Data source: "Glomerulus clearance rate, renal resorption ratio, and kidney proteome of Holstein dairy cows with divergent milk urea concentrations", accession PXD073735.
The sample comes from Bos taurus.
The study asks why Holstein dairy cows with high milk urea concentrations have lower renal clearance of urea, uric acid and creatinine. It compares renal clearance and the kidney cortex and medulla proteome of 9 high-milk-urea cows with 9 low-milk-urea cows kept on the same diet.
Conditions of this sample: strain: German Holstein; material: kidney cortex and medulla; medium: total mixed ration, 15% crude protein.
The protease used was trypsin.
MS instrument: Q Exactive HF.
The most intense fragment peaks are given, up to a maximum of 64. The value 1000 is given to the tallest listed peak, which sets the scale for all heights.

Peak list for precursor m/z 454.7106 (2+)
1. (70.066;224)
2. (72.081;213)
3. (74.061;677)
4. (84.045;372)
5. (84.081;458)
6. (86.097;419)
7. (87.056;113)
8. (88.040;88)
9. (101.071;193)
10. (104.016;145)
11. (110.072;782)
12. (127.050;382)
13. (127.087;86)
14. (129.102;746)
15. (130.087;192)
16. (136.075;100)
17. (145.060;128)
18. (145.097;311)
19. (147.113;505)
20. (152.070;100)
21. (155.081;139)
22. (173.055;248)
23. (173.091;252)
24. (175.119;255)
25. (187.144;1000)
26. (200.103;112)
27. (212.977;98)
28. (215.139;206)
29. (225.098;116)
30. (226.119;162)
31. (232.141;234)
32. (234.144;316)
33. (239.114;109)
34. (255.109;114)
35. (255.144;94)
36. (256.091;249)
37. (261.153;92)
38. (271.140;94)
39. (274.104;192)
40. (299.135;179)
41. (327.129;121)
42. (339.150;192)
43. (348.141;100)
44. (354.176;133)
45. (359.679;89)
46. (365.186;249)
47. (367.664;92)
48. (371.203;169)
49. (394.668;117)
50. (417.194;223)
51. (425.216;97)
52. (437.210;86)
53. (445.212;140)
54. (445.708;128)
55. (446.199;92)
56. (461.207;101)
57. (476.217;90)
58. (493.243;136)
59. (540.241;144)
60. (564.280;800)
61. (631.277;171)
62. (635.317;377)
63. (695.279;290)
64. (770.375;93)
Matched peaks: {"y1 +K": 147.113, "y2 +S": 234.144, "y3 +M": 365.186, "y4 +Q": 493.243, "y5 +A": 564.280, "y6 +A": 635.317, "b2 +GD": 173.055, "b3 +T": 274.104, "y1-H2O": 129.102, "y1-NH3": 130.087, "y4-NH3": 476.217, "y7-H2O^2": 359.679, "y8-H2O^2": 417.194, "b3-H2O": 256.091, "b4-H2O": 327.129, "a2": 145.060, "prec-H2O^2": 445.708, "prec-NH3^2": 446.199, "int. AAQ": 271.140, "Imm-T": 74.061, "Imm-Q-NH3": 84.045, "Imm-K-NH3": 84.081, "Imm-D": 88.040, "Imm-Q": 101.071}
Proposed sequence: GDTAAQMSK (confidence 0.99)
Chemical formula: C35H61N11O15S; Calculated mass: 907.4069 Da; Mass error: -0.3 ppm; Intensity explained: 46%; Source protein: Leukocyte elastase inhibitor (SERPINB1, Q1JPB0); Species: Bos taurus